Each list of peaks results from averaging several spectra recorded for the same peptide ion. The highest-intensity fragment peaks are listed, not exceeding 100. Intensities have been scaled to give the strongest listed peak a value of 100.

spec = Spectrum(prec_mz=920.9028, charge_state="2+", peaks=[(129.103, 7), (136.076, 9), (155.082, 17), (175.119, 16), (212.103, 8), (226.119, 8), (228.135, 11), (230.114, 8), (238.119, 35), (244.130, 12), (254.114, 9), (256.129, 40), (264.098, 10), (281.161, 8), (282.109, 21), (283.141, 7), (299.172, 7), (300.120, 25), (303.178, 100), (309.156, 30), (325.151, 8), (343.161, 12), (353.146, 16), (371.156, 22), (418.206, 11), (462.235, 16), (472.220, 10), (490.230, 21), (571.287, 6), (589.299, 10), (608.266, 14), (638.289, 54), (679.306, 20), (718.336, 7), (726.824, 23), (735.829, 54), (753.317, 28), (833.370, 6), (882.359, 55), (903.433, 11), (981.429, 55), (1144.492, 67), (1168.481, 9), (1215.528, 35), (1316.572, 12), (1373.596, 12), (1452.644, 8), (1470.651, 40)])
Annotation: y1 (175.119); y2 (303.178); y3 (418.206); y5 (638.289); y6 (753.317); y7 (882.359); y8 (981.429); y9 (1144.492); y10 (1215.528); y10²⁺ (608.266); y11 (1316.572); y12 (1373.596); y13 (1470.651); y13²⁺ (735.829); b3 (300.120); b4 (371.156); y13-H2O (1452.644); y13-H2O²⁺ (726.824); b3-H2O (282.109); b4-H2O (353.146); b8-H2O (679.306); a4 (343.161); internal-PG (155.082); internal-GTA-H2O (212.103); internal-APG (226.119); internal-GTA (230.114); internal-PGT-H2O (238.119); internal-PGT (256.129); internal-PGTAY (490.230); internal-PGTAYV (589.299); immonium Y (136.076)
Likeliest peptide: Q(pyro)STAPGTAYVEDGYDQR
Probability: 99%
Residues the ladder does not order: Q1-T3, G13-Y14

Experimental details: The sample comes from Escherichia coli. MS2 fragmentation method: HCD.